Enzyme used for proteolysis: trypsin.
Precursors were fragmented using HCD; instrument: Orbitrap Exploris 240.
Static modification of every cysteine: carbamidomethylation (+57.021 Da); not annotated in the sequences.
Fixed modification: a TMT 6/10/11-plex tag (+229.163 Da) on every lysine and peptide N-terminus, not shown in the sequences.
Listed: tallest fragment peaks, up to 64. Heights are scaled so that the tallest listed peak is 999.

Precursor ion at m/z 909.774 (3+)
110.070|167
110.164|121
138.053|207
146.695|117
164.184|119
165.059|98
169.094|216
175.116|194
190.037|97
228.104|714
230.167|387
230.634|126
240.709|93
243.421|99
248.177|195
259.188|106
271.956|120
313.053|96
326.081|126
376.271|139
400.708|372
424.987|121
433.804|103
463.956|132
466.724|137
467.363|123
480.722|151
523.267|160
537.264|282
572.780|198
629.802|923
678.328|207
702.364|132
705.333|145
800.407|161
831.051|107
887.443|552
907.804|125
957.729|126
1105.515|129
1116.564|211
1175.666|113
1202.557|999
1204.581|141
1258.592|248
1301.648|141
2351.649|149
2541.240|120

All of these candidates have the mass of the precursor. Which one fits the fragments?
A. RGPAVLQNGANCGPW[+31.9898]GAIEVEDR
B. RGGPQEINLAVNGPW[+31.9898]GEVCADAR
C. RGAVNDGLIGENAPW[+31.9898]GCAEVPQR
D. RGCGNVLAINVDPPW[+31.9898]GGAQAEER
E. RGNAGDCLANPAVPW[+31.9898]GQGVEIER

E; RGNAGDCLANPAVPW[+31.9898]GQGVEIER. Series b and y, matched ions: 1 for A, 1 for B, 1 for C, 1 for D and 12 for E.

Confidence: 90%
Fragment matches:
  1202.557 y(10)
  629.802 b(10)++
  887.443 y(8)
  230.167 tag ion
  400.708 b(6)++
  537.264 b(8)++
  1258.592 b(10)
  169.094 internal PA
  678.328 b(11)++
  572.780 b(9)++
  175.116 y(1)
  800.407 b(6)
  480.722 b(7)++
  705.333 b(12)-NH3++
  702.364 y(6)
  1105.515 y(9)